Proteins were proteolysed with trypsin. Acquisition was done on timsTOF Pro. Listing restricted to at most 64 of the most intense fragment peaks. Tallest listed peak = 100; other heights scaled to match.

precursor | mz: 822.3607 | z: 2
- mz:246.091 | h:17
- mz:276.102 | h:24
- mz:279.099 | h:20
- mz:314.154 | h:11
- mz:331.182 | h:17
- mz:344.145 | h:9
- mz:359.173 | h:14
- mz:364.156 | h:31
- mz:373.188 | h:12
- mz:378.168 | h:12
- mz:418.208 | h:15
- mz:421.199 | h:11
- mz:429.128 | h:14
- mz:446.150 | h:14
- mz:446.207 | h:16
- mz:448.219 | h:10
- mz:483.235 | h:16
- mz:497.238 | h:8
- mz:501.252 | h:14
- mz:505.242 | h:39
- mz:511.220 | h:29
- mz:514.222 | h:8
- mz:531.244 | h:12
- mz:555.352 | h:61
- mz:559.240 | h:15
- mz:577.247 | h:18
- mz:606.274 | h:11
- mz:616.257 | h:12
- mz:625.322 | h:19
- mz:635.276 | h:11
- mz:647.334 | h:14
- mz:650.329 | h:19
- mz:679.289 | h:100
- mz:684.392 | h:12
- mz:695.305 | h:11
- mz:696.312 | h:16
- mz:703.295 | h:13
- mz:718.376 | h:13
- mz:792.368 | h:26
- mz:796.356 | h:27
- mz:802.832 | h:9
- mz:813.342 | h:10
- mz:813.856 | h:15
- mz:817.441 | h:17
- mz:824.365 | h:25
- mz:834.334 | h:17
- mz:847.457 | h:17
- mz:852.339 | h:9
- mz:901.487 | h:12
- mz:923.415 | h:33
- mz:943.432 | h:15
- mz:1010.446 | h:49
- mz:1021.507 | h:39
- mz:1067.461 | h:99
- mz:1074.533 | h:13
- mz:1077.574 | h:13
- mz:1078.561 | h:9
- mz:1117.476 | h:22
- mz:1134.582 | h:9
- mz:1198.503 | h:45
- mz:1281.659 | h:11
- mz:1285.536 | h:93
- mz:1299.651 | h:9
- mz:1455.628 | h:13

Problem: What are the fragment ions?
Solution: 246.091 is b3; 276.102 is int(SMG); 331.182 is a4; 359.173 is b4; 446.207 is b5; 448.219 is y3; 505.242 is y4; 559.240 is b6-H2O; 577.247 is b6; 616.257 is b7-H2O; 679.289 is y5; 703.295 is b8-H2O; 792.368 is y6; 813.342 is precursor-H2O 2+; 834.334 is b9-H2O; 852.339 is b9; 923.415 is y7; 1010.446 is y8; 1067.461 is y9; 1198.503 is y10; 1285.536 is y11; 1455.628 is y13

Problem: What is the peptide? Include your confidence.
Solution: GMGLSMGSMIC[Propionamide]GWDK [0.99]

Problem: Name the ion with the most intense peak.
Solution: You are looking at y5 at m/z 679.289, which corresponds to the last 5 residues (CGWDK), charge 1+.